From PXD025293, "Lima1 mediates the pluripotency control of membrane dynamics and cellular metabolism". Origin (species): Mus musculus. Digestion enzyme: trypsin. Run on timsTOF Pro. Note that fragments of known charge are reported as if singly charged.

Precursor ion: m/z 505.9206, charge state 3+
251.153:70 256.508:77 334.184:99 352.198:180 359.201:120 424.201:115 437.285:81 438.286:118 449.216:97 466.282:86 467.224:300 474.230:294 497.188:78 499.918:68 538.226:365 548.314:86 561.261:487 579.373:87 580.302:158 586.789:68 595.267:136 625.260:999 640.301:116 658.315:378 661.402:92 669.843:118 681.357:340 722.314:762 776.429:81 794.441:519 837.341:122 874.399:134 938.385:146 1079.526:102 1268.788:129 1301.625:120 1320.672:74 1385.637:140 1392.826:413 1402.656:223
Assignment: ITLHITDPSDM[Oxidation]TR - 98%
PTMs: oxidation on M11
Elemental formula: C63H106N18O23S
Calculated mass: 1514.7399 Da
Precursor error: +0.1 ppm
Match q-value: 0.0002
From protein: Zinc finger protein ZPR1 (Zpr1, Q62384)
Position in protein: 311-323
Measured neutral mass: 1514.740 Da
Fragment ions:
334.18 internal TLH-18
352.20 internal TLH
359.20 y3-64
467.22 internal HITD
474.23 y4-64
499.92 p-18^3
538.23 y4
561.26 y5-64
625.26 y5
658.32 y6-64
661.40 b6-18
722.31 y6
776.43 b7-18
794.44 b7
837.34 y7
938.39 y8
1301.63 y11
1385.64 y12-17
1402.66 y12